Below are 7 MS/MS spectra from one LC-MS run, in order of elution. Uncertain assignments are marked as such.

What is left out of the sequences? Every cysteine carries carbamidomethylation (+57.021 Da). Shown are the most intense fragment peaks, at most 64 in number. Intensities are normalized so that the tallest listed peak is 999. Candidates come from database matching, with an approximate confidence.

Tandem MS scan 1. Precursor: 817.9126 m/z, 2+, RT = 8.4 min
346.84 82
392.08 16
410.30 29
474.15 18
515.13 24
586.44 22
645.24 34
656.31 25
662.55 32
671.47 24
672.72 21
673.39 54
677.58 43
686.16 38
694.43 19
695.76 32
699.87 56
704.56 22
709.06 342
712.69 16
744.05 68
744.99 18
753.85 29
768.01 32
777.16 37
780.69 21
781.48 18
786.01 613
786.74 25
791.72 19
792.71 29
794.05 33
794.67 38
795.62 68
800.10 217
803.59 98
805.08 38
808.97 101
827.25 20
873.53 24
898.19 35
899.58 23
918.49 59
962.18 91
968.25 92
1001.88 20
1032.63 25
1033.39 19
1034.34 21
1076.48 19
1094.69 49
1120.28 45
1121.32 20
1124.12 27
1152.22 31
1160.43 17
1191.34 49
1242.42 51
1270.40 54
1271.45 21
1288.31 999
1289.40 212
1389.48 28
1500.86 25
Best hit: M[+15.9949]AKPASS[+27.9949]SSAPTQTVK (toss-up); or M[+15.9949]AKPASSS[+27.9949]SAPTQTVK (long shot); or M[+15.9949]AKPASSSS[+27.9949]APTQTVK (long shot); or M[+15.9949]AKPAS[+27.9949]SSSAPTQTVK (long shot)
From protein: Membrane protein insertase YidC (yidC, A0A2T5ILF0) | Organism: Trichococcus patagoniensis
Explained peaks (first sequence):
346.84 82 b3
392.08 16 ?
410.30 29 ?
474.15 18 ?
515.13 24 b5
586.44 22 ?
645.24 34 ?
656.31 25 ?
662.55 32 ?
671.47 24 ?
672.72 21 ?
673.39 54 ?
677.58 43 ?
686.16 38 ?
694.43 19 ?
695.76 32 ?
699.87 56 ?
704.56 22 ?
709.06 342 y14^2+
712.69 16 ?
744.05 68 ?
744.99 18 ?
753.85 29 ?
768.01 32 ?
777.16 37 ?
780.69 21 ?
781.48 18 ?
786.01 613 b8-H2O
786.74 25 ?
791.72 19 ?
792.71 29 ?
794.05 33 ?
794.67 38 ?
795.62 68 ?
800.10 217 ?
803.59 98 ?
805.08 38 ?
808.97 101 precursor-H2O^2+
827.25 20 ?
873.53 24 ?
898.19 35 ?
899.58 23 ?
918.49 59 ?
962.18 91 b10
968.25 92 ?
1001.88 20 ?
1032.63 25 ?
1033.39 19 ?
1034.34 21 ?
1076.48 19 ?
1094.69 49 ?
1120.28 45 y11
1121.32 20 y11 M+1
1124.12 27 ?
1152.22 31 ?
1160.43 17 ?
1191.34 49 y12
1242.42 51 ?
1270.40 54 ?
1271.45 21 ?
1288.31 999 y13 or b13
1289.40 212 ?
1389.48 28 b14
1500.86 25 ?

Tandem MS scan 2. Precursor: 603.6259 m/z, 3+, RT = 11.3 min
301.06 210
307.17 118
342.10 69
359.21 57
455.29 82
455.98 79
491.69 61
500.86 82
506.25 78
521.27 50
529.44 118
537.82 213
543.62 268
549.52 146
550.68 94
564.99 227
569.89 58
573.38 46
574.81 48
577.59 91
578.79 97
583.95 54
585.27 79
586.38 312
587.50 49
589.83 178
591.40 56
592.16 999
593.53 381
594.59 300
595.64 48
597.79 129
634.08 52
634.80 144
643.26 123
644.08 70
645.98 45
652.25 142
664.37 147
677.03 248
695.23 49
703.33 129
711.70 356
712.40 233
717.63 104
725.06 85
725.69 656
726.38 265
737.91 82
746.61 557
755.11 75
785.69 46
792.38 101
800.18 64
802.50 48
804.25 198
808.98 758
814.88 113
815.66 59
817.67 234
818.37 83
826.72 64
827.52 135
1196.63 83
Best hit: YHRRPGSM[+31.9898]GAASFPSR (very likely)
Calculated mass: 1807.8536 Da | Precursor mass error: +1.2 ppm | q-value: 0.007 | From protein: Large ribosomal subunit protein uL3 (rplC, A0A2T5IPA3) | Organism: Trichococcus patagoniensis
Explained peaks:
301.06 210 b2
307.17 118 b4^2+
342.10 69 y3-NH3
359.21 57 y3
455.29 82 ?
455.98 79 ?
491.69 61 ?
500.86 82 ?
506.25 78 y4
521.27 50 ?
529.44 118 ?
537.82 213 b9^2+
543.62 268 ?
549.52 146 y15^3+
550.68 94 ?
564.99 227 ?
569.89 58 ?
573.38 46 b10^2+
574.81 48 ?
577.59 91 ?
578.79 97 ?
583.95 54 ?
585.27 79 ?
586.38 312 ?
587.50 49 ?
589.83 178 y12-H2O^2+
591.40 56 ?
592.16 999 ?
593.53 381 y5
594.59 300 ?
595.64 48 ?
597.79 129 precursor-H2O^3+
634.08 52 ?
634.80 144 ?
643.26 123 ?
644.08 70 ?
645.98 45 ?
652.25 142 b12^2+
664.37 147 y6
677.03 248 y13^2+
695.23 49 ?
703.33 129 ?
711.70 356 ?
712.40 233 ?
717.63 104 ?
725.06 85 ?
725.69 656 b13^2+
726.38 265 ?
737.91 82 ?
746.61 557 ?
755.11 75 y14^2+
785.69 46 ?
792.38 101 y8
800.18 64 ?
802.50 48 ?
804.25 198 ?
808.98 758 b15-H2O^2+
814.88 113 ?
815.66 59 ?
817.67 234 ?
818.37 83 b15^2+
826.72 64 ?
827.52 135 ?
1196.63 83 y12

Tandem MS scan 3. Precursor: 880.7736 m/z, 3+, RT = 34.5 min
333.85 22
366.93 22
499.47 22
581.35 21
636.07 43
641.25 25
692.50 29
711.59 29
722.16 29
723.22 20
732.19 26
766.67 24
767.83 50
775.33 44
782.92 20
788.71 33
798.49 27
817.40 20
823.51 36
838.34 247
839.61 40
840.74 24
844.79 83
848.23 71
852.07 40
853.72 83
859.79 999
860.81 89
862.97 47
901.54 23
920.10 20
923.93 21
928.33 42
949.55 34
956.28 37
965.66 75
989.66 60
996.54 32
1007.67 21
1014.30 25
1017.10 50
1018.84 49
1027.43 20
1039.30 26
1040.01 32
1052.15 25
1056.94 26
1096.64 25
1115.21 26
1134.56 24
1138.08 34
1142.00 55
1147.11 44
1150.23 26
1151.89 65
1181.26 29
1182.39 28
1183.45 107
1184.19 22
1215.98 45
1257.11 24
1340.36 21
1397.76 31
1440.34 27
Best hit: M[+15.9949]EATDVIKRPIITEASM[+31.9898]LAMDEK (long shot); or M[+15.9949]EATDVIKRPIITEASMLAM[+31.9898]DEK (long shot)
Explained peaks (first sequence):
333.85 22 ?
366.93 22 ?
499.47 22 ?
581.35 21 ?
636.07 43 b11^2+
641.25 25 ?
692.50 29 b12^2+
711.59 29 ?
722.16 29 ?
723.22 20 ?
732.19 26 ?
766.67 24 ?
767.83 50 ?
775.33 44 ?
782.92 20 ?
788.71 33 ?
798.49 27 ?
817.40 20 ?
823.51 36 ?
838.34 247 ?
839.61 40 ?
840.74 24 ?
844.79 83 ?
848.23 71 ?
852.07 40 ?
853.72 83 ?
859.79 999 y15-H2O^2+
860.81 89 ?
862.97 47 ?
901.54 23 ?
920.10 20 ?
923.93 21 ?
928.33 42 ?
949.55 34 ?
956.28 37 y8
965.66 75 ?
989.66 60 y17^2+
996.54 32 ?
1007.67 21 ?
1014.30 25 ?
1017.10 50 ?
1018.84 49 ?
1027.43 20 y9
1039.30 26 y18^2+
1040.01 32 ?
1052.15 25 ?
1056.94 26 ?
1096.64 25 y19^2+
1115.21 26 ?
1134.56 24 ?
1138.08 34 ?
1142.00 55 ?
1147.11 44 y20^2+
1150.23 26 ?
1151.89 65 ?
1181.26 29 ?
1182.39 28 ?
1183.45 107 b21^2+
1184.19 22 ?
1215.98 45 ?
1257.11 24 ?
1340.36 21 ?
1397.76 31 ?
1440.34 27 ?

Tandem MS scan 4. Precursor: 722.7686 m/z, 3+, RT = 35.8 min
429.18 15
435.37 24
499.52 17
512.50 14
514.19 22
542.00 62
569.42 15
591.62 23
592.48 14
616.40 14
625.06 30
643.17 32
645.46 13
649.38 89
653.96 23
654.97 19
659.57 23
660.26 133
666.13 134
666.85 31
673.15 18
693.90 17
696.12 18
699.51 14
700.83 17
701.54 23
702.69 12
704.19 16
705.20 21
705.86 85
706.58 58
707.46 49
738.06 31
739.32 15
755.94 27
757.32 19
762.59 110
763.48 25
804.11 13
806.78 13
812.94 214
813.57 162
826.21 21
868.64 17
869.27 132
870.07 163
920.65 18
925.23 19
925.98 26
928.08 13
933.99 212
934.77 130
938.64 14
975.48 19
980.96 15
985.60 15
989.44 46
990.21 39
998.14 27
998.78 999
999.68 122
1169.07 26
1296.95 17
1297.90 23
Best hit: AVEELTLIS[+27.9949]GQKPVITLAKK (likely)
Explained peaks:
429.18 15 ?
435.37 24 ?
499.52 17 ?
512.50 14 ?
514.19 22 ?
542.00 62 b5
569.42 15 ?
591.62 23 y11^2+
592.48 14 ?
616.40 14 ?
625.06 30 b6-H2O
643.17 32 b6
645.46 13 ?
649.38 89 y12^2+ or b12^2+
653.96 23 ?
654.97 19 ?
659.57 23 ?
660.26 133 ?
666.13 134 y18^3+
666.85 31 ?
673.15 18 ?
693.90 17 ?
696.12 18 ?
699.51 14 ?
700.83 17 ?
701.54 23 ?
702.69 12 ?
704.19 16 ?
705.20 21 ?
705.86 85 y13^2+
706.58 58 ?
707.46 49 ?
738.06 31 ?
739.32 15 ?
755.94 27 ?
757.32 19 ?
762.59 110 y14^2+
763.48 25 ?
804.11 13 ?
806.78 13 ?
812.94 214 y15^2+
813.57 162 ?
826.21 21 ?
868.64 17 ?
869.27 132 b8 or y8
870.07 163 ?
920.65 18 ?
925.23 19 ?
925.98 26 ?
928.08 13 ?
933.99 212 y17^2+
934.77 130 ?
938.64 14 ?
975.48 19 ?
980.96 15 ?
985.60 15 ?
989.44 46 y18-H2O^2+
990.21 39 ?
998.14 27 ?
998.78 999 y18^2+
999.68 122 ?
1169.07 26 ?
1296.95 17 ?
1297.90 23 ?

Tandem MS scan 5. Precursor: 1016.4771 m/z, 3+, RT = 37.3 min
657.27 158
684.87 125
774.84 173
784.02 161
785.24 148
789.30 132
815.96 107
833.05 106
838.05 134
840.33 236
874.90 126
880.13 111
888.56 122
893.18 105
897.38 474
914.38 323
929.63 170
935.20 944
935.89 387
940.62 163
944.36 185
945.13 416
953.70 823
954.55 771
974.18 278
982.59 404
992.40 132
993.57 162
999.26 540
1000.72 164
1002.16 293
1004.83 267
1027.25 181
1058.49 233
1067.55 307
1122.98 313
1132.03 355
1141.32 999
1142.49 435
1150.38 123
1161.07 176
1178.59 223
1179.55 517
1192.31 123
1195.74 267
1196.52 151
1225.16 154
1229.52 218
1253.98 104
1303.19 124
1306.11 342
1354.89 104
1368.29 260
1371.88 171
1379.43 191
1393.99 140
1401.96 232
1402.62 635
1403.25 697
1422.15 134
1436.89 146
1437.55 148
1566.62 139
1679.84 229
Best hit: IEINQEADHVNTSDINLGGLEQGM[+31.9898]FDR (very likely)
Calculated mass: 3046.3938 Da | Precursor mass error: +5.1 ppm | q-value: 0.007 | From protein: Uncharacterized protein (C8U37_10779, A0A2T5ILL4) | Organism: Trichococcus patagoniensis
Explained peaks:
657.27 158 y5
684.87 125 y12^2+
774.84 173 ?
784.02 161 b14^2+
785.24 148 ?
789.30 132 ?
815.96 107 ?
833.05 106 ?
838.05 134 ?
840.33 236 b15^2+
874.90 126 ?
880.13 111 ?
888.56 122 ?
893.18 105 y16^2+
897.38 474 b16^2+
914.38 323 y7
929.63 170 ?
935.20 944 ?
935.89 387 y25^3+
940.62 163 ?
944.36 185 ?
945.13 416 ?
953.70 823 b17^2+
954.55 771 ?
974.18 278 ?
982.59 404 b18^2+
992.40 132 ?
993.57 162 ?
999.26 540 y18^2+
1000.72 164 ?
1002.16 293 ?
1004.83 267 ?
1027.25 181 y8
1058.49 233 b20-H2O^2+
1067.55 307 b20^2+
1122.98 313 b21-H2O^2+
1132.03 355 b21^2+
1141.32 999 y10
1142.49 435 y10 M+1
1150.38 123 ?
1161.07 176 y21^2+
1178.59 223 ?
1179.55 517 ?
1192.31 123 ?
1195.74 267 ?
1196.52 151 ?
1225.16 154 ?
1229.52 218 ?
1253.98 104 ?
1303.19 124 ?
1306.11 342 b24^2+
1354.89 104 ?
1368.29 260 y12
1371.88 171 ?
1379.43 191 b25^2+
1393.99 140 ?
1401.96 232 ?
1402.62 635 ?
1403.25 697 y25^2+
1422.15 134 ?
1436.89 146 ?
1437.55 148 b26^2+
1566.62 139 b14
1679.84 229 b15

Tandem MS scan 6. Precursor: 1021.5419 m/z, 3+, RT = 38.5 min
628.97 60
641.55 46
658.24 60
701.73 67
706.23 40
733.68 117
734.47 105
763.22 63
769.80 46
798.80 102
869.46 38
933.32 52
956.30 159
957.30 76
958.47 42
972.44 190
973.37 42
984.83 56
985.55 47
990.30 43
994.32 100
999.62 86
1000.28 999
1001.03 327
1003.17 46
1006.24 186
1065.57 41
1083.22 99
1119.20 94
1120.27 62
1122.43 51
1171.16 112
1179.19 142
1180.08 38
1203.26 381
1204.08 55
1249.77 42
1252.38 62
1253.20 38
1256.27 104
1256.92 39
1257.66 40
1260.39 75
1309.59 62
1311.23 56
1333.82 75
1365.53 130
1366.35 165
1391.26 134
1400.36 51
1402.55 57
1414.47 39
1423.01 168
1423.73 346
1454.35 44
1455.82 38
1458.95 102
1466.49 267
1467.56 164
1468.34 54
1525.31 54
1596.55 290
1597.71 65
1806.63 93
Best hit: KAS[+27.9949]QTNPTGGILEEAAPIHVSNIM[+15.9949]LIDAK (toss-up); or KASQT[+27.9949]NPTGGILEEAAPIHVSNIM[+15.9949]LIDAK (long shot)
From protein: Large ribosomal subunit protein uL24 (rplX, A0A2T5IP82) | Organism: Trichococcus patagoniensis
Explained peaks (first sequence):
628.97 60 ?
641.55 46 ?
658.24 60 ?
701.73 67 ?
706.23 40 y6
733.68 117 y13^2+
734.47 105 ?
763.22 63 b15^2+
769.80 46 ?
798.80 102 b16^2+
869.46 38 y16^2+
933.32 52 y8
956.30 159 ?
957.30 76 ?
958.47 42 ?
972.44 190 b19^2+
973.37 42 ?
984.83 56 ?
985.55 47 ?
990.30 43 y18^2+
994.32 100 ?
999.62 86 ?
1000.28 999 ?
1001.03 327 ?
1003.17 46 y9-NH3
1006.24 186 ?
1065.57 41 ?
1083.22 99 b11
1119.20 94 y10
1120.27 62 y10 M+1
1122.43 51 b22^2+
1171.16 112 ?
1179.19 142 b23^2+ or b12-NH3
1180.08 38 ?
1203.26 381 y23^2+
1204.08 55 ?
1249.77 42 ?
1252.38 62 b24^2+
1253.20 38 ?
1256.27 104 y11
1256.92 39 ?
1257.66 40 ?
1260.39 75 y24^2+
1309.59 62 ?
1311.23 56 ?
1333.82 75 ?
1365.53 130 b26^2+ or y26-H2O^2+
1366.35 165 ?
1391.26 134 ?
1400.36 51 ?
1402.55 57 ?
1414.47 39 ?
1423.01 168 b27^2+ or y27-H2O^2+
1423.73 346 ?
1454.35 44 b14
1455.82 38 ?
1458.95 102 ?
1466.49 267 y13
1467.56 164 ?
1468.34 54 ?
1525.31 54 ?
1596.55 290 b16
1597.71 65 b16 M+1
1806.63 93 b18

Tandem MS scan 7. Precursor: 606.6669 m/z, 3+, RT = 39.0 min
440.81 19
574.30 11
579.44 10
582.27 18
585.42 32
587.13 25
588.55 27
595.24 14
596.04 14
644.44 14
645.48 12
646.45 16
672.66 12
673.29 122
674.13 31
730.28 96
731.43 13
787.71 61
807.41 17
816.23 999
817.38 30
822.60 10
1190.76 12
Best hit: AN[+0.9840]LKMIDGALTTDIKGR (likely)
Explained peaks:
440.81 19 ?
574.30 11 ?
579.44 10 ?
582.27 18 ?
585.42 32 ?
587.13 25 ?
588.55 27 y5
595.24 14 ?
596.04 14 ?
644.44 14 ?
645.48 12 ?
646.45 16 ?
672.66 12 ?
673.29 122 b13^2+
674.13 31 ?
730.28 96 b14^2+
731.43 13 ?
787.71 61 b7
807.41 17 ?
816.23 999 y15^2+
817.38 30 ?
822.60 10 ?
1190.76 12 ?

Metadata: Sample: Trichococcus patagoniensis. Experimental condition: strain: DSM 18806T; material: cells; treatment: growth at 0 °C; extract: French press lysate, in-gel tryptic digest; fraction: gel slice d. Proteolysis was carried out with trypsin. Tandem mass spectra were obtained on LTQ Orbitrap by means of CID fragmentation. The fragment scans are low resolution (about ±0.5 m/z).